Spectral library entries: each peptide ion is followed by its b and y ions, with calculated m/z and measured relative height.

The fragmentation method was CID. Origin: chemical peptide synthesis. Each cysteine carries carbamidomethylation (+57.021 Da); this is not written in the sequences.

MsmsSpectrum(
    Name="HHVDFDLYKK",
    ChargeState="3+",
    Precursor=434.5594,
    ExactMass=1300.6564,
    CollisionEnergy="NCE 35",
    data=[(147.113,4,"y1"),(245.114,13,"b4 2+"),(275.208,23,"y2"),(276.181,25,"y4 2+"),(318.648,3,"b5 2+"),(333.695,8,"y5 2+"),(374.194,3,"b3"),(376.162,24,"b6 2+"),(407.229,100,"y6 2+"),(438.271,8,"y3"),(464.742,2,"y7 2+"),(489.220,53,"b4"),(514.277,13,"y8 2+"),(551.355,23,"y4"),(578.283,3,"b9 2+"),(582.806,40,"y9 2+"),(636.289,6,"b5"),(666.382,14,"y5"),(751.316,22,"b6"),(813.451,5,"y6"),(864.400,4,"b7"),(928.477,2,"y7"),(1027.546,4,"y8")]
)

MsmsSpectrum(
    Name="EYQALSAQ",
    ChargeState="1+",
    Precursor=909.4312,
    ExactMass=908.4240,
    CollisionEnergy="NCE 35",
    data=[(418.230,6,"y4"),(421.172,3,"b3"),(489.267,10,"y5"),(492.209,10,"b4"),(605.293,79,"b5"),(617.325,13,"y6"),(692.325,56,"b6"),(763.362,100,"b7"),(780.389,2,"y7")]
)

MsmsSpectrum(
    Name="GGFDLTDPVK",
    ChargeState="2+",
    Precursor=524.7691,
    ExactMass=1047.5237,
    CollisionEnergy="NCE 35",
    data=[(246.181,2,"y2"),(262.119,13,"b3"),(343.234,34,"y3"),(377.146,28,"b4"),(394.213,3,"y7 2+"),(458.261,59,"y4"),(467.748,62,"y8 2+"),(490.230,64,"b5"),(496.258,9,"y9 2+"),(559.309,100,"y5"),(591.277,32,"b6"),(672.393,44,"y6"),(706.304,27,"b7"),(787.420,54,"y7"),(803.357,1,"b8"),(902.425,22,"b9"),(934.488,3,"y8")]
)